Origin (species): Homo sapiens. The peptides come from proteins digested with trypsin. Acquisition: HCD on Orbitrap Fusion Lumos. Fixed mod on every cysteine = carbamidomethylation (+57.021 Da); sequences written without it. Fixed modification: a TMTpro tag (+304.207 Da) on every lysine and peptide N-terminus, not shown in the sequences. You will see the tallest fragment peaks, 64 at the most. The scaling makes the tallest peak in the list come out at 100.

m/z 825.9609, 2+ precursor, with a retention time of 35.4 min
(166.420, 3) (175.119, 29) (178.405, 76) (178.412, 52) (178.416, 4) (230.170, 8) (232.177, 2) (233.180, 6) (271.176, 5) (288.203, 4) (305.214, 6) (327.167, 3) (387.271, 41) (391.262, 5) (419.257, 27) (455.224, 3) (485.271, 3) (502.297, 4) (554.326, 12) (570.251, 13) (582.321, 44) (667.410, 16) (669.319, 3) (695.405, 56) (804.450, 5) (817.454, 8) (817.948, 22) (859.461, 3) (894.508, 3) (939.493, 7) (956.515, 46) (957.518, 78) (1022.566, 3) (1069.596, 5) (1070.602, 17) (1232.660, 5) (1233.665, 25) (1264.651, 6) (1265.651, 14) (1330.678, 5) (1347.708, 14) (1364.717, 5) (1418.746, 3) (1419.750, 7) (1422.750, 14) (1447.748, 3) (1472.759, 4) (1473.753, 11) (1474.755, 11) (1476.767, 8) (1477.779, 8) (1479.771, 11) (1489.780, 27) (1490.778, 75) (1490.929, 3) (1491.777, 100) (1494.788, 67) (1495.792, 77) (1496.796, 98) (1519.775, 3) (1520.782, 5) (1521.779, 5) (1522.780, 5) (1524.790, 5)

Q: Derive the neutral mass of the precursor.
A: Evaluating 2 × (m/z − 1.00728) gives 1649.907 Da.

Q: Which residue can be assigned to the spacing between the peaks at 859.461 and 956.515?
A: With a residue mass of 97.053, proline (P) matches the gap of 97.054.

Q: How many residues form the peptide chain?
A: The peptide has 11 residues.

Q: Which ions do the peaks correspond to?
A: y1 = 175.119, y2 = 288.203, y3 = 387.271, y4 = 502.297, y7 = 859.461, y8 = 956.515, y9 = 1069.596, y10 = 1232.660, b1 = 419.257, b2 = 582.321, b3 = 695.405, b8 = 1264.651, y2-NH3 = 271.176, y4-NH3 = 485.271, y8-NH3 = 939.493, a1 = 391.262, a2 = 554.326, a3 = 667.410, int(PTQ) = 327.167, int(PTQQ) = 455.224, int(PTQQD) = 570.251, int(PTQQDV) = 669.319, intact tag = 305.214

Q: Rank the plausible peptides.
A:
1. NYIPTQQDVLR - high

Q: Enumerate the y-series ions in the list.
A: y1, y2, y3, y4, y7, y8, y9 and y10.

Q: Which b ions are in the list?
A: b1, b2, b3 and b8.

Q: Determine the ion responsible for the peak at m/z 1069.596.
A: The identity of the m/z 1069.596 peak is y9: the last 9 residues (IPTQQDVLR), charge 1+.

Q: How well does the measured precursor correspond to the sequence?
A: The calculated m/z comes out at 825.9604, for an error of +0.7 ppm.